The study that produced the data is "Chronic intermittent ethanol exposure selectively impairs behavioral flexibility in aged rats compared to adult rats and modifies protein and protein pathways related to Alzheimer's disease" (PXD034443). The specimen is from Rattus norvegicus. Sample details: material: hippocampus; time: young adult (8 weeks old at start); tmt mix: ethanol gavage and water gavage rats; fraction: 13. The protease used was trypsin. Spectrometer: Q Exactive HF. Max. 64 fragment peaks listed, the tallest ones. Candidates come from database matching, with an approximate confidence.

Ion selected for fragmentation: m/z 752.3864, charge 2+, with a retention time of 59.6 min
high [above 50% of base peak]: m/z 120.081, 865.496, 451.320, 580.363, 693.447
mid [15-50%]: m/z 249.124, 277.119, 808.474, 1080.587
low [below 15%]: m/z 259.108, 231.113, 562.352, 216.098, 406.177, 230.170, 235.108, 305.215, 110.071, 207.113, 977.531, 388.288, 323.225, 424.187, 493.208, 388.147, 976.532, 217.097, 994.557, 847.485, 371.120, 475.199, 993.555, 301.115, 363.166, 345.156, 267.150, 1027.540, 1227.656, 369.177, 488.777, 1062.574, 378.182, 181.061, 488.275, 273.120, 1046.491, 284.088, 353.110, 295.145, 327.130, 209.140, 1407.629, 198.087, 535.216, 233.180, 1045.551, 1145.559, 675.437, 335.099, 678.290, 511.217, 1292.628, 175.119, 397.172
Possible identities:
#1 EFFSQGDLEK(+304.21) 99%
Modifications: a TMTpro tag on K10
Molecular formula: C62[13C]7H103N13[15N]2O22
Mass error: +0.3 ppm
Explained intensity: 86%
Protein match: cGMP-dependent 3',5'-cyclic phosphodiesterase (Pde2a, Q01062)
Observed mass: 1502.758 Da
Assignments:
| m/z | ion |
|---|---|
| 120.081 | immonium F |
| 865.496 | y5+ |
| 451.320 | y1+ |
| 580.363 | y2+ |
| 693.447 | y3+ |
| 249.124 | a2+ |
| 277.119 | b2+ |
| 808.474 | y4+ |
| 1080.587 | y7+ |
| 259.108 | b2-H2O+ |
| 562.352 | y2-H2O+ |
| 216.098 | internal SQ |
| 406.177 | b3-H2O+ |
| 235.108 | internal FS |
| 305.215 | tag ion |
| 207.113 | internal FS-CO |
| 977.531 | y6-NH3+ M+1 |
| 424.187 | b3+ |
| 493.208 | b4-H2O+ |
| 388.147 | internal SQGD |
| 976.532 | y6-NH3+ |
| 217.097 | internal FS-H2O |
| 994.557 | y6+ M+1 |
| 847.485 | y5-H2O+ |
| 993.555 | y6+ |
| 301.115 | internal QGD |
| 363.166 | internal FSQ |
| 345.156 | internal FSQ-H2O |
| 267.150 | internal FF-CO |
| 1227.656 | y8+ |
| 488.777 | y6-H2O++ M+1 |
| 1062.574 | y7-H2O+ |
| 488.275 | y6-H2O++ |
| 273.120 | internal SQG |
| 295.145 | internal FF |
| 198.087 | internal SQ-H2O |
| 675.437 | y3-H2O+ |
| 678.290 | b6-H2O+ |
| 511.217 | b4+ |